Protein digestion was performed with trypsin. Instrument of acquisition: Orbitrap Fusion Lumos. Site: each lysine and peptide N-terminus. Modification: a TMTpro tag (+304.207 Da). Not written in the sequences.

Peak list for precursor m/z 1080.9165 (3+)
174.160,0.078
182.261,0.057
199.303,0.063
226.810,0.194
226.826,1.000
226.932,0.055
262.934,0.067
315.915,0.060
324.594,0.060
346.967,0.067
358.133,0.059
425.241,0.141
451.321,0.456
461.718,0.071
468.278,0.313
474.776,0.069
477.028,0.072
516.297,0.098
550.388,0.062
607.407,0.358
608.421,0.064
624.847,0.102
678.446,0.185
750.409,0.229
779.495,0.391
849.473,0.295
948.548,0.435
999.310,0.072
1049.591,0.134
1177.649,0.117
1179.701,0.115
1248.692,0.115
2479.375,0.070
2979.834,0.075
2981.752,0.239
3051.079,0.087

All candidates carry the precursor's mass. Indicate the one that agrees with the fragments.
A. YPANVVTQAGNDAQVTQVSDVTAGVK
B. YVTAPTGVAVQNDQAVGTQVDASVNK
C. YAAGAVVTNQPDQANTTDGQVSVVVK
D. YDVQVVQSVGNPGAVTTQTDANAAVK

A, i.e. YPANVVTQAGNDAQVTQVSDVTAGVK.

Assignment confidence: very strong
Peak identities: internal AGND = 358.13, y1 = 451.32, b1 = 468.28, y2 = 550.39, y3 = 607.41, y4 = 678.45, b4 = 750.41, y5 = 779.50, b5 = 849.47, b6 = 948.55, b7 = 1049.59, b8 = 1177.65, y9 = 1179.70, b9 = 1248.69